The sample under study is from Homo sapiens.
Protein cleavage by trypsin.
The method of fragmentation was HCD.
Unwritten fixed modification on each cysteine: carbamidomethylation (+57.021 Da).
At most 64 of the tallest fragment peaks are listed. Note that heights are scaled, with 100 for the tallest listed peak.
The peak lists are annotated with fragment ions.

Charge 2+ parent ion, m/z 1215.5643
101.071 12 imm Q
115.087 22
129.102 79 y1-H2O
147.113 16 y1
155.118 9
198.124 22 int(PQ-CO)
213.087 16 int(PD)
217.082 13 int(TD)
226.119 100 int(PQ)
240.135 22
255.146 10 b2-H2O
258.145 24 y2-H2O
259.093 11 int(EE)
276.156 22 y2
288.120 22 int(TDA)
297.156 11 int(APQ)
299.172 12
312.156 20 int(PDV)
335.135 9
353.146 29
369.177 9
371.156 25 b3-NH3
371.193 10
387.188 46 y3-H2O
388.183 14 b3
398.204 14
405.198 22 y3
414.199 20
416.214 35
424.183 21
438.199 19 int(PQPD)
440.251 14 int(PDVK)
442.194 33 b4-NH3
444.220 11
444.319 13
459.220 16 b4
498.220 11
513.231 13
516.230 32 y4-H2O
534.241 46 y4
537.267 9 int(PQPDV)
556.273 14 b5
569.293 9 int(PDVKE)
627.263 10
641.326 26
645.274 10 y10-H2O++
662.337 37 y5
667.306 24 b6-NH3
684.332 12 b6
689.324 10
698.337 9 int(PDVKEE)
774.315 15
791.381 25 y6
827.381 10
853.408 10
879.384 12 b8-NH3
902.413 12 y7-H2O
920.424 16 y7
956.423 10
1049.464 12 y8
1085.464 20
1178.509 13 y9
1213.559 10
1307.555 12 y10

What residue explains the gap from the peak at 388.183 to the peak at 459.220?
A residue mass of 71.037, that of alanine (A), matches the observed gap of 71.037.

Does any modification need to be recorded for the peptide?
Yes, report carbamylation on the N-terminus.

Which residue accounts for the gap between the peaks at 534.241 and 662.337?
The peaks are 128.096 apart, matching lysine (K) with residue mass 128.095.

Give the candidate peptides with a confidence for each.
[+43.0058]-KTDAPQPDVKEEEEEKEEEK (near certain)

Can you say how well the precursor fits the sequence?
The calculated m/z comes out at 1215.5614, for an error of +2.4 ppm.

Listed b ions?
b3, b4, b5 and b6.